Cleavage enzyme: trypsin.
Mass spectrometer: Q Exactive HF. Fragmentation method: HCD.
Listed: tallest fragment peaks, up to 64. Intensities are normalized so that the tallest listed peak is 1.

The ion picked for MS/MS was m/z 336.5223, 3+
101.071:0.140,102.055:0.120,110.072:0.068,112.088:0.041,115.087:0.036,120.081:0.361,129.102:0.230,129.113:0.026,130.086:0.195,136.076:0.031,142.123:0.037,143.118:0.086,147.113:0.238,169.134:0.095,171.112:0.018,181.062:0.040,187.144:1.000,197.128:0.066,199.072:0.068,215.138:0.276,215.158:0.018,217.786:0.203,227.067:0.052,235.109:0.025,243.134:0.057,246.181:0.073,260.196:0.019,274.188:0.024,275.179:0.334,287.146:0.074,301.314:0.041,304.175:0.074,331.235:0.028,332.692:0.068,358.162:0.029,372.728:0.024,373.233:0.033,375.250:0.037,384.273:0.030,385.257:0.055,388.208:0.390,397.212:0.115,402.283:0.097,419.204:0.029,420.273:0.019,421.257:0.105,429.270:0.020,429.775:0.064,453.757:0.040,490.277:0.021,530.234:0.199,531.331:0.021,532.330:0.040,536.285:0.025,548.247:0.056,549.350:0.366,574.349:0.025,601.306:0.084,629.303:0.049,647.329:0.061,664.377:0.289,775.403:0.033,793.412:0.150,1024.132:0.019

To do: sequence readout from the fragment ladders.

Charge 3+ and m/z 336.5223 put the neutral mass of the precursor at 1006.545 Da.

Starting from water plus a proton (19.018), the y series reads from the C-terminus:
y1 147.113: +128.095 = K
y2 246.181: +99.068 = V
y3 402.283: +156.102 = R
y4 549.350: +147.067 = F
y5 664.377: +115.027 = D
y6 793.412: +129.035 = E
The gap from the last y ion to the whole peptide (MH+) is 214.14, which corresponds to maybe L/I + T; order not shown

Combined: {214.14}EDFRVK. These steps give only the mass of each gap.

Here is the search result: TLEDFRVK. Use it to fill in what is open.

214.14: TL, 214.132 by calculation
Peptide mass: 1006.545 Da (calculated).

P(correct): 0.99
Marked peaks: 147.113 (y1), 246.181 (y2), 402.283 (y3), 549.350 (y4), 275.179 (y4²⁺), 664.377 (y5), 332.692 (y5²⁺), 793.412 (y6), 397.212 (y6²⁺), 453.757 (y7²⁺), 215.138 (b2), 129.102 (y1-H2O), 130.086 (y1-NH3), 384.273 (y3-H2O), 385.257 (y3-NH3), 775.403 (y6-H2O), 388.208 (y6-H2O²⁺), 197.128 (b2-H2O), 187.144 (a2), 243.134 (int. LE), 304.175 (int. FR), 358.162 (int. LED), 419.204 (int. DFR), 548.247 (int. EDFR), 102.055 (imm E), 112.088 (imm R-NH3), 120.081 (imm F), 129.113 (imm R)